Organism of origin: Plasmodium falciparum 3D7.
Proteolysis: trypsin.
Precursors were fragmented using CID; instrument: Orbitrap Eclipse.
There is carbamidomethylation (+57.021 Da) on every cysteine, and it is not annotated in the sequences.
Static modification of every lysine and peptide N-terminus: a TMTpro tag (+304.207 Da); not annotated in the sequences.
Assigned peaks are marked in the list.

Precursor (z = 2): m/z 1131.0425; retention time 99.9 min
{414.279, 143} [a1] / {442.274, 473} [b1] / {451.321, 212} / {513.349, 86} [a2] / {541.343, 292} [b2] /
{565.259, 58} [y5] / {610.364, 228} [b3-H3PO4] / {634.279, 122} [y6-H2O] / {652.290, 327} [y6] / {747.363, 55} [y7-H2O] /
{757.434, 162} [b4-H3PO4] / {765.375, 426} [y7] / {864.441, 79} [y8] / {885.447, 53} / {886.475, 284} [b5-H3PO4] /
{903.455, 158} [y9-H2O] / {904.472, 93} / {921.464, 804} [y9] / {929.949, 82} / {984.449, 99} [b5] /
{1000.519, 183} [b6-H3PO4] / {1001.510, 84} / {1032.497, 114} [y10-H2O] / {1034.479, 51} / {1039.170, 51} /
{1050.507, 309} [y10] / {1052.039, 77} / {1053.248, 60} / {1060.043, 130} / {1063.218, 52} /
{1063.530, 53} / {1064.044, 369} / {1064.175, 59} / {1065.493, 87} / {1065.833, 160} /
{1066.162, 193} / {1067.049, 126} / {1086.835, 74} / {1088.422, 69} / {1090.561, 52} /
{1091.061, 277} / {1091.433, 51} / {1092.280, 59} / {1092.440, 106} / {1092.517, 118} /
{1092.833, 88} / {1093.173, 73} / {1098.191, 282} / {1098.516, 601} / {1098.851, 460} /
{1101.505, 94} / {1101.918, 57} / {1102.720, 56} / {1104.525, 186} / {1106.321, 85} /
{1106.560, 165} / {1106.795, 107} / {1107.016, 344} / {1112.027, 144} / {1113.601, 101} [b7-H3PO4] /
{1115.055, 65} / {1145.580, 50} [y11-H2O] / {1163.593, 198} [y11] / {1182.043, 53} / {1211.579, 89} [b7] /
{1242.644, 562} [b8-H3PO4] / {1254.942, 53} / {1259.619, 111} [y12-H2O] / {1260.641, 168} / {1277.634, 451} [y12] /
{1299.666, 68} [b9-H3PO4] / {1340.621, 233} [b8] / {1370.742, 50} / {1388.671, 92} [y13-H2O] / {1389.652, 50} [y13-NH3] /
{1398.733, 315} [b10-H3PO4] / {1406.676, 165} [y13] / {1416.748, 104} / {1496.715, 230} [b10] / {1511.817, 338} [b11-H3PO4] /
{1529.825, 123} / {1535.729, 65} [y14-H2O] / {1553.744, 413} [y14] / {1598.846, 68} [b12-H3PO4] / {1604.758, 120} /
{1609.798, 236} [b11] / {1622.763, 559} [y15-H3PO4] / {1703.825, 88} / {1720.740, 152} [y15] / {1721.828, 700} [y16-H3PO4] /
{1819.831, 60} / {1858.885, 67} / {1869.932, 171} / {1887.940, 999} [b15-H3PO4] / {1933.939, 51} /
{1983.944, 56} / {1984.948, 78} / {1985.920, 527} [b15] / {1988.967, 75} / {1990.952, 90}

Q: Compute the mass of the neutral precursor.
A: Mass (neutral) 2260.070 Da, computed as (m/z − 1.00728) × 2.

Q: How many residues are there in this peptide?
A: 17 amino acid residues.

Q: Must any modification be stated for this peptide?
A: Yes. On the peptide: phosphorylation on S3.

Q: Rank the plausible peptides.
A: HVS[Phospho]FENLEGVISSSDTR (almost certain, 99%)